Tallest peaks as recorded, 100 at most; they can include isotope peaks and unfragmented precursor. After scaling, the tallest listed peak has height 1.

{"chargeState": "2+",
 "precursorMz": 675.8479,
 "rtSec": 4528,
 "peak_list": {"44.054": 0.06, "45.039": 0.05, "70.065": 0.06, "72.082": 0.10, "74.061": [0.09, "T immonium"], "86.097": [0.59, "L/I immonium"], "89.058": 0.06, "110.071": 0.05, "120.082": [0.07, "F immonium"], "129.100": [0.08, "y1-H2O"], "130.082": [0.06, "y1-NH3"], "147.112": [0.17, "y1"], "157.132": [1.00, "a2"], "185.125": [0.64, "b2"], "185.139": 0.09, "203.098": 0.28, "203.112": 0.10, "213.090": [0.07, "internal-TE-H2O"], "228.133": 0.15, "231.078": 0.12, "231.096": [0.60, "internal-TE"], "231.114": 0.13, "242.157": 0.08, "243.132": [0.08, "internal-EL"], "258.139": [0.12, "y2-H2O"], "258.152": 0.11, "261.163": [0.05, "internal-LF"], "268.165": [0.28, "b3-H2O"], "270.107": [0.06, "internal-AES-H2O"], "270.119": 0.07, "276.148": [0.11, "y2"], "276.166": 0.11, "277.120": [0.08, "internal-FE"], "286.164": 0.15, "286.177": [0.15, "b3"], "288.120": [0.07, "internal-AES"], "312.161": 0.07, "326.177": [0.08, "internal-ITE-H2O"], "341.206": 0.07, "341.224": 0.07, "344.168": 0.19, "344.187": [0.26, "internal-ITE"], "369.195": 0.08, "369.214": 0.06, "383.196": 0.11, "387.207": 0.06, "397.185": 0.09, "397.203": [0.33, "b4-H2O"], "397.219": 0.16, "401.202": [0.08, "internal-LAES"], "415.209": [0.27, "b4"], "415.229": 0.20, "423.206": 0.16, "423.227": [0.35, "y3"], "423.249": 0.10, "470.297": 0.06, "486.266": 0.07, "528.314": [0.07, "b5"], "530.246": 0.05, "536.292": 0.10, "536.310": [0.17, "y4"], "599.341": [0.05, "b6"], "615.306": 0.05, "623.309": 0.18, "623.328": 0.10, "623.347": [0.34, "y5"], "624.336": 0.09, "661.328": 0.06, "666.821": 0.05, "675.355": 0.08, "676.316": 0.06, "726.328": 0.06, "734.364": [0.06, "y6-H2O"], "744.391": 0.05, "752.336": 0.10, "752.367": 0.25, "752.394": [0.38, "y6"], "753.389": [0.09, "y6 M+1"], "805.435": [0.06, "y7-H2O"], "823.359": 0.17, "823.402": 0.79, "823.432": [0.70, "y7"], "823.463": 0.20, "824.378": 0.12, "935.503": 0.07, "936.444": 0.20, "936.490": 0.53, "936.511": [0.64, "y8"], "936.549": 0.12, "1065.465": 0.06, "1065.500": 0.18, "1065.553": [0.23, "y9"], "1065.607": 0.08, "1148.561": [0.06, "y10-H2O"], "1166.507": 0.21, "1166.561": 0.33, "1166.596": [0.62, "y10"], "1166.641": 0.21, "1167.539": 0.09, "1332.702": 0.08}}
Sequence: AITELAESLFEK - very strong
Modifications: none
Formula: C61H99N13O21
Monoisotopic mass: 1349.7078 Da
Cleavages seen: 10 of 11
Protein match: Arginine deiminase (arcA, A5VIN9)
Location: 239-250
Protein's organism: Limosilactobacillus reuteri
Observed mass: 1349.681 Da
Residues whose order the peaks leave open: A1-I2

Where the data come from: Experimental condition: organism: Lactobacillus reuteri; strain: ATCC 23272; material: cell pellet; time: 60 h growth; medium: MRS broth, anaerobic. The sample was digested using trypsin. Acquired on TripleTOF 5600.